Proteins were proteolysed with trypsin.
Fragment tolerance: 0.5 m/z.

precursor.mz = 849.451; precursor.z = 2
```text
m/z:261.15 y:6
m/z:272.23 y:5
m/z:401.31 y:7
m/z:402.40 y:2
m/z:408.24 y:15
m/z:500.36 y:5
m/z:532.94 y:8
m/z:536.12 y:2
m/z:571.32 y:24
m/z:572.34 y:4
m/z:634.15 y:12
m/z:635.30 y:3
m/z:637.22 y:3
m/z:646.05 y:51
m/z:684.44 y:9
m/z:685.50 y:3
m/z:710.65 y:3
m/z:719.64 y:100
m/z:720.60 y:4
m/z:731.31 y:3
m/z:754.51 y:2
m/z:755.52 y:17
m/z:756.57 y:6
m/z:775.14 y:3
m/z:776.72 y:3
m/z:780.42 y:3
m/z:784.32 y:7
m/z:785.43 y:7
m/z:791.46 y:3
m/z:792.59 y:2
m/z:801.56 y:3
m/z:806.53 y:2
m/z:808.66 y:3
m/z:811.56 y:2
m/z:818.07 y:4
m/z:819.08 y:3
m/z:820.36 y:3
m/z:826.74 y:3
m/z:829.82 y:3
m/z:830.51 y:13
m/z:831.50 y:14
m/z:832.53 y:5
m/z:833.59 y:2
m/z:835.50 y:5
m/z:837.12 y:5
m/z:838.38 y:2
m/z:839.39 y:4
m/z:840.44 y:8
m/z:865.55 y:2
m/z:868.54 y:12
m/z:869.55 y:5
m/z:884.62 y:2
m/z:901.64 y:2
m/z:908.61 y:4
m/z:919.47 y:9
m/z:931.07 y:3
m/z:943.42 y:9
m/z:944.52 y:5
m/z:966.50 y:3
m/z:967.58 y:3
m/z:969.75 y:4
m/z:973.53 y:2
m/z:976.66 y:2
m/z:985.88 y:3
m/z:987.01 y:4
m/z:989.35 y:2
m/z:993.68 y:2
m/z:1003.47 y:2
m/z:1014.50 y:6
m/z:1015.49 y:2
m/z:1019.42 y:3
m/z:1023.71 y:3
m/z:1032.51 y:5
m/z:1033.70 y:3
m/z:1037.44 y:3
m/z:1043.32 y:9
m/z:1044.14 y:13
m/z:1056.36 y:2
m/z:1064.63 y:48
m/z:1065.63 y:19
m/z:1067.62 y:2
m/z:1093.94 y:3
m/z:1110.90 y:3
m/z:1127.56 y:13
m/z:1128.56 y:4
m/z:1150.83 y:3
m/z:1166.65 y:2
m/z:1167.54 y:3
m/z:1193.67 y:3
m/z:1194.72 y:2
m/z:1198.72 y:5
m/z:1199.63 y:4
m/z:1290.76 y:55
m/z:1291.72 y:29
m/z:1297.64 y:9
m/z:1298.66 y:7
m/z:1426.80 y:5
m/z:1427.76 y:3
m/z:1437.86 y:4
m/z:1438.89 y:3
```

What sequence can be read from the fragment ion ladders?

The precursor sits at m/z 849.451 with charge 2+, so the neutral mass is 1696.887 Da.

y-ion ladder, read starting at the C-terminus, from H2O plus a proton (19.018):
y2 272.23: +253.21 = possibly P + R (order not shown)
y3 401.31: +129.08 = E
y4 500.36: +99.05 = V
y5 571.32: +70.96 = A
y6 684.44: +113.12 = L/I
y7 755.52: +71.08 = A
y8 868.54: +113.02 = L/I
y10 1064.63: +196.09 = possibly P + V (order not shown)
y11 1193.67: +129.04 = E
y12 1290.76: +97.09 = P
y13 1437.86: +147.10 = F
Between the last y ion and the whole peptide (MH+): 260.03 = possibly E + M, or F + L/I, or L/I + M(+15.99), or P + Y (order not shown)

With a proton (1.007) as the starting point, the b ladder from the N-terminus reads:
b2 261.15: +260.14 = possibly E + M, or F + L/I, or L/I + M(+15.99), or P + Y (order not shown)
b3 408.24: +147.09 = F
b5 634.15: +225.91 = possibly E + P, or L/I + L/I (order not shown)
b6 731.31: +97.16 = P
b7 830.51: +99.20 = V
b8 943.42: +112.91 = L/I
b9 1014.50: +71.08 = A
b10 1127.56: +113.06 = L/I
b11 1198.72: +71.16 = A
b12 1297.64: +98.92 = V
b13 1426.80: +129.16 = E
Mass difference, last b ion to MH+ minus H2O: 253.08 = possibly P + R (order not shown)

Partial sequence: (260.14 Da)FPEPVLALAVE(253.21 Da). Any L could be I.

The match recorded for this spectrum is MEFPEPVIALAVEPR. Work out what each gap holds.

ME weighs 260.083, for the gap of 260.14.
PR weighs 253.154, for the gap of 253.21.
Peptide mass: 1696.886 Da (calculated).

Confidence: 99%
Labelled peaks:
261.15 b2
272.23 y2
401.31 y3
402.40 y3 iso1
408.24 b3
500.36 y4
571.32 y5
572.34 y5 iso1
634.15 b5
635.30 b5 iso1
646.05 y12 2+
684.44 y6
685.50 y6 iso1
719.64 y13 2+
731.31 b6
755.52 y7
756.57 y7 iso1
830.51 b7
868.54 y8
869.55 y8 iso1
943.42 b8
944.52 b8 iso1
1014.50 b9
1015.49 b9 iso1
1064.63 y10
1065.63 y10 iso1
1127.56 b10
1128.56 b10 iso1
1193.67 y11
1194.72 y11 iso1
1198.72 b11
1199.63 b11 iso1
1290.76 y12
1291.72 y12 iso1
1297.64 b12
1298.66 b12 iso1
1426.80 b13
1427.76 b13 iso1
1437.86 y13
1438.89 y13 iso1